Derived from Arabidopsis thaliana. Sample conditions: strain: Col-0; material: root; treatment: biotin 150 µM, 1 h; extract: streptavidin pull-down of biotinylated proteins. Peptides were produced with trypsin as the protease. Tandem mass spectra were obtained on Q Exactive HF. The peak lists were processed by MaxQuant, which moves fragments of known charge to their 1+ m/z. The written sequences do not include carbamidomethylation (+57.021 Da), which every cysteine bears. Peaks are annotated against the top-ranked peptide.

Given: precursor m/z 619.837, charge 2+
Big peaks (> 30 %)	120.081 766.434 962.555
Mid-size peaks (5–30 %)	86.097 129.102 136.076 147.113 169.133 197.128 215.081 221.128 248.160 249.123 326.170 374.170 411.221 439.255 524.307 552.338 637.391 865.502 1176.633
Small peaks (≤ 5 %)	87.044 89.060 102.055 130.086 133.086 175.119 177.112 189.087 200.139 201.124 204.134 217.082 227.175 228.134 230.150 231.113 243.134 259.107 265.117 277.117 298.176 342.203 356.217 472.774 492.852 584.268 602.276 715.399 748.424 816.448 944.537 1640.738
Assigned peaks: y1 +K (147.11) | y2 +T (248.16) | y3 +Y (411.22) | y4 +L (524.31) | y5 +I (637.39) | y6 +E (766.43) | y7 +V (865.50) | y8 +P (962.56) | b2 +[Formyl]-TF (277.12) | b3 +P (374.17) | b5 +VE (602.28) | y1-H2O (129.10) | y1-NH3 (130.09) | y2-H2O (230.15) | y6-H2O (748.42) | y8-H2O (944.54) | y8-H2O++ (472.77) | b2-H2O (259.11) | b5-H2O (584.27) | a1 (102.06) | a2 (249.12) | internal-PV-CO (169.13) | internal-PV (197.13) | internal-IL (227.18) | internal-EI (243.13) | internal-YT (265.12) | internal-PVE (326.17) | internal-VEI (342.20) | internal-EIL (356.22) | internal-PVEI (439.26) | internal-PVEIL (552.34) | internal-PVEILY (715.40) | Imm-L/I (86.10) | Imm-F (120.08) | Imm-Y (136.08)
Peptide call: [Formyl]-TFPVEILYTK
How sure: more likely than not
Not ruled out: T[Formyl]FPVEILYTK (less likely)